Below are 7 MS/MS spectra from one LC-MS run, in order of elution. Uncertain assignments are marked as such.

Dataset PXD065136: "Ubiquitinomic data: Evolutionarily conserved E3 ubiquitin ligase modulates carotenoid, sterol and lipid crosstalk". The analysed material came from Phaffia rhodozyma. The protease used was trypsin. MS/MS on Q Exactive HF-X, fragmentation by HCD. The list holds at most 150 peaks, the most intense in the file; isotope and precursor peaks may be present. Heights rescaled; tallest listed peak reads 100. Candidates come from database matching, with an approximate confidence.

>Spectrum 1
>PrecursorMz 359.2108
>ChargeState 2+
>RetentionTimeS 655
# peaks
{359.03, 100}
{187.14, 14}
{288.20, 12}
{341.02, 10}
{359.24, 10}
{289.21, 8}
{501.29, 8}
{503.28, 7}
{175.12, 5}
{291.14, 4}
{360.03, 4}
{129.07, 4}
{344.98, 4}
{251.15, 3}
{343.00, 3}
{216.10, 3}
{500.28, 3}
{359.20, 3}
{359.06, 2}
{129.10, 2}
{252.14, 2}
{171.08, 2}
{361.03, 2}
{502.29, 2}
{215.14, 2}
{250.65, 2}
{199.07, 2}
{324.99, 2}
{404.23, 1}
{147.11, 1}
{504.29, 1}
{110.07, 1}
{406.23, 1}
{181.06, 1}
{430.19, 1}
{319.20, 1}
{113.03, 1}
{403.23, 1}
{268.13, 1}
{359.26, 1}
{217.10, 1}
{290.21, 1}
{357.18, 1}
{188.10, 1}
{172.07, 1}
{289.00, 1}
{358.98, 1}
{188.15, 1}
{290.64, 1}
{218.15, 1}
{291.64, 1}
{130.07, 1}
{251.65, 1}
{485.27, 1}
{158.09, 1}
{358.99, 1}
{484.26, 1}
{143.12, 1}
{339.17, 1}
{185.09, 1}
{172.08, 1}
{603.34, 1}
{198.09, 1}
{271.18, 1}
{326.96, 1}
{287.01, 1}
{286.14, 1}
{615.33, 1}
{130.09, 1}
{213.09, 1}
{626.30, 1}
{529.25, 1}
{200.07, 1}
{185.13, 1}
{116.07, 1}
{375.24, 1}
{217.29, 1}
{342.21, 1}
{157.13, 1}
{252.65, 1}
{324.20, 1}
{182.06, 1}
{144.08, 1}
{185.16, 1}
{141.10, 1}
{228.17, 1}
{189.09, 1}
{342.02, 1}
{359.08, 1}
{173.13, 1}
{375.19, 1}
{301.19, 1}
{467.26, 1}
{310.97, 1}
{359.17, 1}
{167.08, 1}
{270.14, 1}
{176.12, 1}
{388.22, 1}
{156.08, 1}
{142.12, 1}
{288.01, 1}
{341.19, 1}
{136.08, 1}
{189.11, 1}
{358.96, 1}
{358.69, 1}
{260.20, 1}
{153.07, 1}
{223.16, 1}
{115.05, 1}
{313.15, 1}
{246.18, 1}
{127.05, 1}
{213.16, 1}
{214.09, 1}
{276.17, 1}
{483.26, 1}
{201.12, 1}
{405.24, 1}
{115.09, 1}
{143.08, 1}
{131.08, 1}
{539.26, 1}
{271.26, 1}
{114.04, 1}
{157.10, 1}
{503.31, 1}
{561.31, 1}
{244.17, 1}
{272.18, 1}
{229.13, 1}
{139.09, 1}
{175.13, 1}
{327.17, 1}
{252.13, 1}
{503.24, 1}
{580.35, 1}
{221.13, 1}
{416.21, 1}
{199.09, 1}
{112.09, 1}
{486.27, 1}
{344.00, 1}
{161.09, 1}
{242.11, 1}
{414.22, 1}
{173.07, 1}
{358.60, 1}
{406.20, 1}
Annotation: 129.10 y1-H2O, 130.09 y1-NH3, 147.11 y1, 187.14 a2, 188.15 a2 13C, 201.12 y2-NH3, 215.14 b2, 218.15 y2, 252.14 y5++, 252.65 y5++ 13C, 268.13 internal-PST-H2O, 286.14 internal-PST, 301.19 y3-H2O, 319.20 y3, 357.18 internal-PSTA, 388.22 y4-H2O, 406.23 y4, 485.27 y5-H2O, 486.27 y5-H2O 13C, 503.28 y5, 504.29 y5 13C
Candidate peptides:
1) TLPSTAK, 80%
2) another sequence or form, 20%
Observed mass: 716.407 Da

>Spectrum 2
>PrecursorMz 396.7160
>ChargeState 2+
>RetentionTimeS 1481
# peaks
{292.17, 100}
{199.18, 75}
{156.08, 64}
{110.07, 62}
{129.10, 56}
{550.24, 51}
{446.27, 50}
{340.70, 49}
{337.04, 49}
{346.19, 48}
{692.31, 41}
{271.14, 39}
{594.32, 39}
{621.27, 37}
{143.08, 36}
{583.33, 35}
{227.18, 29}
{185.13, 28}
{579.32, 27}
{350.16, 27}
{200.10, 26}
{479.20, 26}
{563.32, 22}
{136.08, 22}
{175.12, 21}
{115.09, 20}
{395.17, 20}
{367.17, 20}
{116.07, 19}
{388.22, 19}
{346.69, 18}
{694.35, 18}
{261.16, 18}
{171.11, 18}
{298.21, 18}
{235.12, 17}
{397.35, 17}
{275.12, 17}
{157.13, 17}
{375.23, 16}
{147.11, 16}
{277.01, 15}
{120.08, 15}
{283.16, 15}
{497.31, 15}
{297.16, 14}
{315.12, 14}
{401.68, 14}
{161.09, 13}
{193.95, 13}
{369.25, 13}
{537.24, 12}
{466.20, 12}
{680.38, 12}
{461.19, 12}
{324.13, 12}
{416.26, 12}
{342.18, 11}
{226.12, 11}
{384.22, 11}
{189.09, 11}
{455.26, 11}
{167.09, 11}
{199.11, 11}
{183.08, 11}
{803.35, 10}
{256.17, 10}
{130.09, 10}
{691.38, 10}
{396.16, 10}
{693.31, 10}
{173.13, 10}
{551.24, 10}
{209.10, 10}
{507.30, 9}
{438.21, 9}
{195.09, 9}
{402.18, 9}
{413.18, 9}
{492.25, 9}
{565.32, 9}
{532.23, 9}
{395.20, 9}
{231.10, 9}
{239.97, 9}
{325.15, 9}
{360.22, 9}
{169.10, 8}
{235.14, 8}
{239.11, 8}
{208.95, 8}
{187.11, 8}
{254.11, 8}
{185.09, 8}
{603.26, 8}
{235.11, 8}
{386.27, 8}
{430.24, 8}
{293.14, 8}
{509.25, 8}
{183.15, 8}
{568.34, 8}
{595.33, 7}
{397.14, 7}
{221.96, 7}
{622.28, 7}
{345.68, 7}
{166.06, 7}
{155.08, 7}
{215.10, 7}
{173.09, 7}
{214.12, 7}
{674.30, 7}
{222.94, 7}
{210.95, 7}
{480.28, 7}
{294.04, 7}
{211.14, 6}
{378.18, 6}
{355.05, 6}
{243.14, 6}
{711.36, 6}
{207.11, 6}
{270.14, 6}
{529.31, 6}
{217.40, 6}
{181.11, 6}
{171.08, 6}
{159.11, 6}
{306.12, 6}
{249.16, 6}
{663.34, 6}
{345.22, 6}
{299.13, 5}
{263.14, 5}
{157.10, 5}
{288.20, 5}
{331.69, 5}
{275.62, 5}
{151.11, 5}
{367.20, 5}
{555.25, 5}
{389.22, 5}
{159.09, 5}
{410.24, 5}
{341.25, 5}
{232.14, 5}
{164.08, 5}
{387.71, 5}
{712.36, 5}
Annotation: 120.08 imm(F), 129.10 y1-H2O, 130.09 y1-NH3, 147.11 y1, 171.11 a2, 199.11 b2, 243.14 y2-H2O, 261.16 y2, 346.19 y6++, 346.69 y6++ 13C, 360.22 y3, 387.71 parent-H2O++, 507.30 y4, 594.32 y5, 595.33 y5 13C, 691.38 y6
Candidate peptides:
1) TPSFVNK, 90%
Species: Phaffia rhodozyma
Observed mass: 791.417 Da
Looks chimeric with: ILAAQAAAEGHH, charge 3, m/z 396.88; its peaks: 156.08 y1, 227.18 b2, 293.14 y2, 298.21 b3, 350.16 y3, 369.25 b4, 479.20 y4, 497.31 b5, 550.24 y5, 568.34 b6, 621.27 y6, 692.31 y7

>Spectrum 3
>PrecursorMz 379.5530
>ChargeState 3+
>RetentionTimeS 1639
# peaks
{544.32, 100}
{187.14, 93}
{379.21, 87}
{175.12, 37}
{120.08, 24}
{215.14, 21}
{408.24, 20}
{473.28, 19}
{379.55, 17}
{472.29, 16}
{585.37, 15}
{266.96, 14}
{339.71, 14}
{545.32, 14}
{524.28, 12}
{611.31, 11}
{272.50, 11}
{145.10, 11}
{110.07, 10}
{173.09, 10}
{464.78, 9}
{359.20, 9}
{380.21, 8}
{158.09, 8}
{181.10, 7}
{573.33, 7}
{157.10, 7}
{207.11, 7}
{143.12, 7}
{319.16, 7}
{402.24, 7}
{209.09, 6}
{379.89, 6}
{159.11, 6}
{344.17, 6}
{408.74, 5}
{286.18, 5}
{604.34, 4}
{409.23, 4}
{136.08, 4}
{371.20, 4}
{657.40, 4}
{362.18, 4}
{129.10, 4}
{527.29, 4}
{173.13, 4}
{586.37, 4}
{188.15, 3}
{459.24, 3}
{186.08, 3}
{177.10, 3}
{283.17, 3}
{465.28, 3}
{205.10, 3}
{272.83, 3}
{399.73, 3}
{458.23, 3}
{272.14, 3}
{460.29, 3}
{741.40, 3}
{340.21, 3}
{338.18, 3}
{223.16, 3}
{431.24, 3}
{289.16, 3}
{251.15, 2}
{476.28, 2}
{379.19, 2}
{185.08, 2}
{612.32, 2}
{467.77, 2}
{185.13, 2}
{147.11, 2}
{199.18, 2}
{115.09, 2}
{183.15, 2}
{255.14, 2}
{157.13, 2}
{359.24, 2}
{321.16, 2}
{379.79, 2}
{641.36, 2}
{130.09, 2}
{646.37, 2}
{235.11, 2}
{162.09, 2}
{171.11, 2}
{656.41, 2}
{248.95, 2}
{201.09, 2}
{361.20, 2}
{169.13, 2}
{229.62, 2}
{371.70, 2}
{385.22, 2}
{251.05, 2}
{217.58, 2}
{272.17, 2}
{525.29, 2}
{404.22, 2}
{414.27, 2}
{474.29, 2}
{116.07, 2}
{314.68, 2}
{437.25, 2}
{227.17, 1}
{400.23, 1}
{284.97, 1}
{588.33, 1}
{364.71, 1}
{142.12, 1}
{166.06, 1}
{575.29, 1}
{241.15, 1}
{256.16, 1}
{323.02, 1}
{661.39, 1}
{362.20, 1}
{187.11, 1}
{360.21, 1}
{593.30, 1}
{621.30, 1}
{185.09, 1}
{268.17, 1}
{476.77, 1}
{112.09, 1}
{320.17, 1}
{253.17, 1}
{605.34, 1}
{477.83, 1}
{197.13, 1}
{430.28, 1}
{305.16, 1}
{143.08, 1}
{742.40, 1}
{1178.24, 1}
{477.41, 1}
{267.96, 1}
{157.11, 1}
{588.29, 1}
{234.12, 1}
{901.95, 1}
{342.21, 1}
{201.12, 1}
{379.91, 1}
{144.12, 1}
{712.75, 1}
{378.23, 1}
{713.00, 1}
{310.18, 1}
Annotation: 110.07 imm(H), 112.09 imm(R-NH3), 157.11 y1-H2O, 158.09 y1-NH3, 175.12 y1, 181.10 a2, 209.09 b2, 272.50 y6+++, 272.83 y6+++ 13C, 283.17 y4++, 339.71 y5++, 340.21 y5++ 13C, 364.71 b6++, 379.55 parent+++, 379.89 parent+++ 13C, 399.73 y6-NH3++, 400.23 y6-NH3++ 13C, 408.24 y6++, 408.74 y6++ 13C, 409.23 y3, 431.24 a4, 459.24 b4, 464.78 y7++, 465.28 y7++ 13C, 661.39 y5-NH3
Candidate peptides:
1) (pyro)-QPIHIRPHR, 85%
2) another sequence or form, 15%
Species: Phaffia rhodozyma
Observed mass: 1135.637 Da

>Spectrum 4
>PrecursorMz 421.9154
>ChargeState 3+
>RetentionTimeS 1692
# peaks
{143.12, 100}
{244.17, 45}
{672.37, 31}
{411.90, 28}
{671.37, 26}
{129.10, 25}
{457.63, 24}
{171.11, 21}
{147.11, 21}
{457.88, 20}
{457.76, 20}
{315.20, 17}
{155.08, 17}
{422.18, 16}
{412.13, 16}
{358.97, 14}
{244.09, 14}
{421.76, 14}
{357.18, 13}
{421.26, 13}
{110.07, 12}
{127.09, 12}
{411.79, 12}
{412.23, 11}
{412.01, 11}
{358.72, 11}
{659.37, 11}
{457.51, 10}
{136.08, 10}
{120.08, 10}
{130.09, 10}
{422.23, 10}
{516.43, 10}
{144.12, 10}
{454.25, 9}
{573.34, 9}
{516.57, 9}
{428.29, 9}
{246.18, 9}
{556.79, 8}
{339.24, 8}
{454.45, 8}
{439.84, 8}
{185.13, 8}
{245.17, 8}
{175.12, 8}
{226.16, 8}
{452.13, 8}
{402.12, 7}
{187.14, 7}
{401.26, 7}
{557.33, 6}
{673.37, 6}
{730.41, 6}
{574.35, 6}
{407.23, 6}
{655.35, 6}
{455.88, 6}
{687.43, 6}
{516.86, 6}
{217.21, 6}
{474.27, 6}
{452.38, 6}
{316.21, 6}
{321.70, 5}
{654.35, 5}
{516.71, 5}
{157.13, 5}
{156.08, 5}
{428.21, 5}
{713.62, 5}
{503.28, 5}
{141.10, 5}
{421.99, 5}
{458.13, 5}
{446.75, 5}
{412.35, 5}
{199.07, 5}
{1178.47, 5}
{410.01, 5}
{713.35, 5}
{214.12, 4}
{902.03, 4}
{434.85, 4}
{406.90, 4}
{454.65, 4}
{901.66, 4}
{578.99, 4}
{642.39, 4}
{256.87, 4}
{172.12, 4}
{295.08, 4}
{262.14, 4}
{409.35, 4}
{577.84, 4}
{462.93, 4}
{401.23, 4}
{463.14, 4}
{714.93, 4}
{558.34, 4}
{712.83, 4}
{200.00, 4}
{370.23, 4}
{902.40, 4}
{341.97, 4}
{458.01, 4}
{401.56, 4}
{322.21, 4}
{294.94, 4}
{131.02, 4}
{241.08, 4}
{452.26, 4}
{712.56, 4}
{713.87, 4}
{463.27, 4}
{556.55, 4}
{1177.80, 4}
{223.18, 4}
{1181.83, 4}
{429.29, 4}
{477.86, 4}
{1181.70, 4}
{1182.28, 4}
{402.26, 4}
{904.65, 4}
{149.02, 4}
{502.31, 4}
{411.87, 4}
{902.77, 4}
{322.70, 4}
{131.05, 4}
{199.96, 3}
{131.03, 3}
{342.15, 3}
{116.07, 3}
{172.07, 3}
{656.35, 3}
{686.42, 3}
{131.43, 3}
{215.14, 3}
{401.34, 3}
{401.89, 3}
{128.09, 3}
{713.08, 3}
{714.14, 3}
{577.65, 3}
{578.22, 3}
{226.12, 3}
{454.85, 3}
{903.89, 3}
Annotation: nothing assigned
Candidate peptides: no peptide assigned
Observed mass: 1262.724 Da

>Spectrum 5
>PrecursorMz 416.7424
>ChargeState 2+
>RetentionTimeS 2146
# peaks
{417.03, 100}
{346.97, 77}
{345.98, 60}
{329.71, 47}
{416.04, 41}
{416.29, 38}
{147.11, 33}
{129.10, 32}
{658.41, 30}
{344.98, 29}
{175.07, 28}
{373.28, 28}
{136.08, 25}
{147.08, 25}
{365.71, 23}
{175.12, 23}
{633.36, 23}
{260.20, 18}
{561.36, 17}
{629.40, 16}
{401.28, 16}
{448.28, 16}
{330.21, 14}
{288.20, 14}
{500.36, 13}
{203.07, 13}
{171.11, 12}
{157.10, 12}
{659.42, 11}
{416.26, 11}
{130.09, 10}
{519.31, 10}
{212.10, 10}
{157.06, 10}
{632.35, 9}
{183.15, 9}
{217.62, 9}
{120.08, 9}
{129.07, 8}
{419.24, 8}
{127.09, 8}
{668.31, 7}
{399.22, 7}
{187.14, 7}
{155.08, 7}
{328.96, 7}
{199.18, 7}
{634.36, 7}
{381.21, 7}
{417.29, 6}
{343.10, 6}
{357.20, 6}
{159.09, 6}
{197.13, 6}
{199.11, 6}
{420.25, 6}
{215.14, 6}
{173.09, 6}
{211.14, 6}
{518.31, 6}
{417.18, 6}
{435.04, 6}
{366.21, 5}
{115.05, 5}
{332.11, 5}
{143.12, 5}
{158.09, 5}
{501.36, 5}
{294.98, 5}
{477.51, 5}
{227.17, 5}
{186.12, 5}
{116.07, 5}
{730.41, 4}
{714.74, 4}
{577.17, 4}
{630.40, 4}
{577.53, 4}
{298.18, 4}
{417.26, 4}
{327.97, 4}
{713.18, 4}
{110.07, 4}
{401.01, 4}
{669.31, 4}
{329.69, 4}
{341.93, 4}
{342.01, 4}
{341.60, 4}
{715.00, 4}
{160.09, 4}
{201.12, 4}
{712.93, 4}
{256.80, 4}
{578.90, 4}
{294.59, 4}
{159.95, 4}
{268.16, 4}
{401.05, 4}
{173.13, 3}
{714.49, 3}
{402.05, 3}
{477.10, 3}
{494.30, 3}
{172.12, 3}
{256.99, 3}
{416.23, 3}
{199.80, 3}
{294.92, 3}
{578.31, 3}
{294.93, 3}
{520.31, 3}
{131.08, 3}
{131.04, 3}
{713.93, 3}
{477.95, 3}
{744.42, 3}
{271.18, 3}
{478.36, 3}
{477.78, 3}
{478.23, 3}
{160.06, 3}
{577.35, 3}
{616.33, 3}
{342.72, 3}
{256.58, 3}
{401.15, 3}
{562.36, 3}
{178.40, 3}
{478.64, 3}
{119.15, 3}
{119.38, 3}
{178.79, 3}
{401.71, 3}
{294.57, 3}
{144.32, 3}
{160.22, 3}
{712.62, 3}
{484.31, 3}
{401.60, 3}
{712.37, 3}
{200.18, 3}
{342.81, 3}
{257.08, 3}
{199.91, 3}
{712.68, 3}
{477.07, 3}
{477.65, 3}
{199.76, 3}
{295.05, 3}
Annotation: 129.10 y1-H2O, 130.09 y1-NH3, 147.08 a2, 147.11 y1, 157.06 b2-H2O, 175.07 b2, 260.20 y2, 298.18 internal-SPL, 329.71 y6++, 330.21 y6++ 13C, 399.22 internal-PLST, 448.28 y4, 561.36 y5, 562.36 y5 13C, 658.41 y6, 659.42 y6 13C
Candidate peptides:
1) SSPLSTLK, 80%
2) another sequence or form, 20%
Observed mass: 831.470 Da

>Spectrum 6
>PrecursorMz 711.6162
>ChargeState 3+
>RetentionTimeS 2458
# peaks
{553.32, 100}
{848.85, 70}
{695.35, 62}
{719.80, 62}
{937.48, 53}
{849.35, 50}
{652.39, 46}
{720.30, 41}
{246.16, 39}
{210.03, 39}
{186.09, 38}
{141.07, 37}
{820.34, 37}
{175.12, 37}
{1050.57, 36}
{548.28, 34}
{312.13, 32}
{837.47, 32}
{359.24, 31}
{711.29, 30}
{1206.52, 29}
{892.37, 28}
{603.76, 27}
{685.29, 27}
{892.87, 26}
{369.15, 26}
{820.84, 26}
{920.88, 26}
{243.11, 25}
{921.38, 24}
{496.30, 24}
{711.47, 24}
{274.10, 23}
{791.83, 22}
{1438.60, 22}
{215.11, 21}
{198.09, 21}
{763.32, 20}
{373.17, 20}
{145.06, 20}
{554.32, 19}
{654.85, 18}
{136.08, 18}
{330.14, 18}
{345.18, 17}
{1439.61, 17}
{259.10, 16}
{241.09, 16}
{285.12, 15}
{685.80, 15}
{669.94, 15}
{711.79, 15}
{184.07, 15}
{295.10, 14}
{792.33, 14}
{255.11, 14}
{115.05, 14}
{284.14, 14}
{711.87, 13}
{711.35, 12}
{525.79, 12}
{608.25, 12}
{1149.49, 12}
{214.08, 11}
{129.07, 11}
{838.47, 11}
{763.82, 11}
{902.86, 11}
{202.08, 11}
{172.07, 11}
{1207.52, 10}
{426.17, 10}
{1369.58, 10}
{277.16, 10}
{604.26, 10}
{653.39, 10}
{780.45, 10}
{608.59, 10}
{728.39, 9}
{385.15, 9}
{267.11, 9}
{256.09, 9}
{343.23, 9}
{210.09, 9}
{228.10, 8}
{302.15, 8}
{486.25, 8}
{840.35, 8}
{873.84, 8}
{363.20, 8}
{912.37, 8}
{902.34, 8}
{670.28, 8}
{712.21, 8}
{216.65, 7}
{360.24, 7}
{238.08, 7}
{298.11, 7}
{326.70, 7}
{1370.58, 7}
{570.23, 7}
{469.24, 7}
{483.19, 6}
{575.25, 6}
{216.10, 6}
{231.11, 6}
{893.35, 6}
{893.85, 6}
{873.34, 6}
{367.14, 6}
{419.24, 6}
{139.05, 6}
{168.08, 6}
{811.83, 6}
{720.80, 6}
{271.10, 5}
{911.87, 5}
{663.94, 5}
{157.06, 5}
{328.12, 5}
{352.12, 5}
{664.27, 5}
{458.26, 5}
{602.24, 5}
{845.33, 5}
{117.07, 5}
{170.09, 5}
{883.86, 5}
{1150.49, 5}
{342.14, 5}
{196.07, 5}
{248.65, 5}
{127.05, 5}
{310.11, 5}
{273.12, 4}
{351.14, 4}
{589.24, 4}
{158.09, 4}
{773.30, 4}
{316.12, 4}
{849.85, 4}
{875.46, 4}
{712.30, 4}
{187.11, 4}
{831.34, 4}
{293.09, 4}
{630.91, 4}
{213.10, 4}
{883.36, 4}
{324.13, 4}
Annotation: nothing assigned
Candidate peptides: no peptide assigned
Observed mass: 2131.827 Da

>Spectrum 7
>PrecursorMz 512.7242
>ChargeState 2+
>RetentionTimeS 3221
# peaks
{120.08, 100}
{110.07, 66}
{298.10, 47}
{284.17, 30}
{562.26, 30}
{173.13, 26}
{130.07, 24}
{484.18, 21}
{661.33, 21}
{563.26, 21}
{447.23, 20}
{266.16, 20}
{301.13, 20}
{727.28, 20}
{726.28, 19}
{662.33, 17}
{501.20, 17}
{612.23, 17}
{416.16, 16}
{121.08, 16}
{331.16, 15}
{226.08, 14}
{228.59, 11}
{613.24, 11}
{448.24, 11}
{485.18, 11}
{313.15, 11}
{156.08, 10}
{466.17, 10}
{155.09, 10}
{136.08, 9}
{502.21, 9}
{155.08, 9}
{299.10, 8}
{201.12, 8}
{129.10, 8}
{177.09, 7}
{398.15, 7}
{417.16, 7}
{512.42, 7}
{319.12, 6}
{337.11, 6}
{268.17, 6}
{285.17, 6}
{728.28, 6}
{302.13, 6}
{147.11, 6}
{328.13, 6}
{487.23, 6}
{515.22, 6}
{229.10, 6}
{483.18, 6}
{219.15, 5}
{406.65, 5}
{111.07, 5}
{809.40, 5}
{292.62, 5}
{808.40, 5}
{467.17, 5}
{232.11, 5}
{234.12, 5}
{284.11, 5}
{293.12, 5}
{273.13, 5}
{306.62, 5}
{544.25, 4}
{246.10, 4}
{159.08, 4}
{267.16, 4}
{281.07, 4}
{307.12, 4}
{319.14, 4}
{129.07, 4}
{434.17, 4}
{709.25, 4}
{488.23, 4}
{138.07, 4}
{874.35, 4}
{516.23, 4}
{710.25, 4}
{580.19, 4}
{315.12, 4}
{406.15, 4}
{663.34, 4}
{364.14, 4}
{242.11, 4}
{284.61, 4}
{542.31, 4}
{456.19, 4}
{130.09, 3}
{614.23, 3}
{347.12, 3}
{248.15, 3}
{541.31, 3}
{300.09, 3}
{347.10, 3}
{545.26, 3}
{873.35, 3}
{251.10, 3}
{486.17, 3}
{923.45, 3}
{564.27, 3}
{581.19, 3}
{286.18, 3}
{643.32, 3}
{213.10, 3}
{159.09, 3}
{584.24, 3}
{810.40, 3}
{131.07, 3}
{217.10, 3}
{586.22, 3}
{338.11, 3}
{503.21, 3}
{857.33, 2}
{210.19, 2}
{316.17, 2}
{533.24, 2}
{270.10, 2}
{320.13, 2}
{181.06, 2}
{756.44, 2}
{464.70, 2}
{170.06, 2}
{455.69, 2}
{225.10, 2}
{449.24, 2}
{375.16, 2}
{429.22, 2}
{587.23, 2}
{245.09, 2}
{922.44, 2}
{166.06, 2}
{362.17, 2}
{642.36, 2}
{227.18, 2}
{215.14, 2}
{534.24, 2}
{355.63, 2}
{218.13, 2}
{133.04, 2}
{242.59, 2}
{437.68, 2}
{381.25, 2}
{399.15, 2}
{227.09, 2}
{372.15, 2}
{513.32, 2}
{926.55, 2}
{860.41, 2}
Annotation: 120.08 imm(F), 121.08 imm(F) 13C, 133.04 imm(C(cam)), 159.08 y2-H2O, 173.13 a2, 177.09 y2, 201.12 b2, 313.15 y4-H2O, 331.16 y4
Candidate peptides:
1) TVADC(cam)FPGSA, 40%
2) another sequence or form, 60%
Observed mass: 1023.434 Da
Looks chimeric with: HC(cam)WQNFVDYHK, charge 3, m/z 511.89; its peaks: 147.11 y1, 284.17 y2, 298.10 b2, 447.23 y3, 484.18 b3, 562.26 y4, 612.23 b4, 661.33 y5, 726.28 b5, 808.40 y6, 873.35 b6, 922.44 y7